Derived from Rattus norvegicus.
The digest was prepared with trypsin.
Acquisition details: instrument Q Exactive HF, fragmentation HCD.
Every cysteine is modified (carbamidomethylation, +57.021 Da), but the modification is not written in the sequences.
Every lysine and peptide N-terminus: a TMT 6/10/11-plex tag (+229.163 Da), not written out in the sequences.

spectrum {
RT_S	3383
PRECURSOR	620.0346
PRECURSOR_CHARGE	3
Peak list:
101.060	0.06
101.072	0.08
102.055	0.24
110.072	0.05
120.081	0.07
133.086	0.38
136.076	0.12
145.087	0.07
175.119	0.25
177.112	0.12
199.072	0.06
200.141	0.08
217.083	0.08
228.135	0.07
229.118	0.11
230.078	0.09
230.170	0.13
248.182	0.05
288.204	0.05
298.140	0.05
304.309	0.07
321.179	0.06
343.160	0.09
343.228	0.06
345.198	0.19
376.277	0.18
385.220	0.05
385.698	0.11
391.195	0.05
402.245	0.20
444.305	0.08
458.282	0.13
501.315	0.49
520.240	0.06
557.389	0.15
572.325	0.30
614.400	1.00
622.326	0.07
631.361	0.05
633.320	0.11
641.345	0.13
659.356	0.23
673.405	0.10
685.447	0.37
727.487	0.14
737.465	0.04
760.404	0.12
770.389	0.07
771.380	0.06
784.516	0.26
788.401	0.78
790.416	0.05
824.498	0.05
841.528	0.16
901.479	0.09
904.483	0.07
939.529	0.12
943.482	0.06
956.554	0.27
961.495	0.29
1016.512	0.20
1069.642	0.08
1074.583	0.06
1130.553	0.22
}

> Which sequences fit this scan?
TLLQVLGGTLLESER [firm]

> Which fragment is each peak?
101.072 is imm. Q; 102.055 is imm. E; 175.119 is y1; 230.170 is tag ion; 391.195 is y3; 444.305 is b2; 520.240 is y4; 557.389 is b3; 633.320 is y5; 685.447 is b4; 784.516 is b5; 904.483 is y8; 943.482 is y9-H2O; 961.495 is y9; 1074.583 is y10

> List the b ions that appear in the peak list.
b2, b3, b4 and b5.